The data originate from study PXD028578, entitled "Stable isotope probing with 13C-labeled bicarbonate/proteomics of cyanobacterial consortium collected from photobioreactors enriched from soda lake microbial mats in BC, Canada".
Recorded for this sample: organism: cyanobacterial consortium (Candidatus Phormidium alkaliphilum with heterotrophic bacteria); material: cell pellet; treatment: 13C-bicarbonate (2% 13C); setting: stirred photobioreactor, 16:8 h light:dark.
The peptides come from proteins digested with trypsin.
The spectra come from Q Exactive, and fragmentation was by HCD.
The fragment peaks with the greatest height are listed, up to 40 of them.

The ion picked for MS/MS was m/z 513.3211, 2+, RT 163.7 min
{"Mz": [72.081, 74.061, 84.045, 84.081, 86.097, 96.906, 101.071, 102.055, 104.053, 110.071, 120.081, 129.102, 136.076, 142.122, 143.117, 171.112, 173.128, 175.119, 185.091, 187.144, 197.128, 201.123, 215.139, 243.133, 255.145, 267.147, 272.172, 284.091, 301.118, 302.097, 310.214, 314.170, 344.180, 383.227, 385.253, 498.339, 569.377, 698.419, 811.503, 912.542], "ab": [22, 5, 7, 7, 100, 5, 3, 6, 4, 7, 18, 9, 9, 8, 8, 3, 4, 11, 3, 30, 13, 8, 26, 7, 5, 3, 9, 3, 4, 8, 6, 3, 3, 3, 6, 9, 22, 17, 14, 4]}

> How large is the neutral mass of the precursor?
1024.628 Da, i.e. (m/z − 1.00728) × 2.

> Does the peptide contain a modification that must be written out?
No, none to report.

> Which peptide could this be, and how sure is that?
ITLEALLPR (0.99)

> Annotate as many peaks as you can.
| m/z | ion |
|---|---|
| 74.06 | immonium T |
| 84.05 | immonium E-18 |
| 86.10 | immonium L/I |
| 102.06 | immonium E |
| 175.12 | y1 |
| 187.14 | a2 |
| 197.13 | b2-18 |
| 215.14 | b2 |
| 243.13 | int LE |
| 255.15 | y2-17 |
| 272.17 | y2 |
| 310.21 | b3-18 |
| 314.17 | int LEA |
| 344.18 | int TLE |
| 385.25 | y3 |
| 498.34 | y4 |
| 569.38 | y5 |
| 698.42 | y6 |
| 811.50 | y7 |
| 912.54 | y8 |